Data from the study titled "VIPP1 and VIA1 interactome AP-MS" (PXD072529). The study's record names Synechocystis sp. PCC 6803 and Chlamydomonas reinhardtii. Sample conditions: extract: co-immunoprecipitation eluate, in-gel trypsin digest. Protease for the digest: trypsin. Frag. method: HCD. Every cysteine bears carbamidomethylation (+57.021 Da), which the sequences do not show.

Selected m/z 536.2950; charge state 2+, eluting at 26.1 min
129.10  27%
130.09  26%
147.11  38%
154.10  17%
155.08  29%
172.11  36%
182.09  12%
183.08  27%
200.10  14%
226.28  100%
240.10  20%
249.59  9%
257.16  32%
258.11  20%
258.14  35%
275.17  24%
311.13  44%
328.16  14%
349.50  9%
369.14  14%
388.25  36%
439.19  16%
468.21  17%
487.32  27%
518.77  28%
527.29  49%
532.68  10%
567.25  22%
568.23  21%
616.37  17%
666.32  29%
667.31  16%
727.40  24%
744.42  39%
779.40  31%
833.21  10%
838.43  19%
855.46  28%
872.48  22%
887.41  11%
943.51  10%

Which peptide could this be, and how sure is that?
{"QAQQEVLQK": "99%"}

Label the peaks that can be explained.
129.10 y1-H2O, 130.09 y1-NH3, 147.11 y1, 172.11 a2, 182.09 b2-H2O, 183.08 b2-NH3, 200.10 b2, 240.10 int QE-H2O, 257.16 y2-H2O, 258.11 int QE, 258.14 y2-NH3, 275.17 y2, 311.13 b3-NH3, 328.16 b3, 388.25 y3, 439.19 b4-NH3, 487.32 y4, 527.29 p-H2O 2+, 567.25 b5-H2O, 568.23 b5-NH3, 616.37 y5, 666.32 b6-H2O, 667.31 b6-NH3, 727.40 y6-NH3, 744.42 y6, 779.40 b7-H2O, 855.46 y7-NH3, 872.48 y7, 943.51 y8

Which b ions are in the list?
b2 and b3.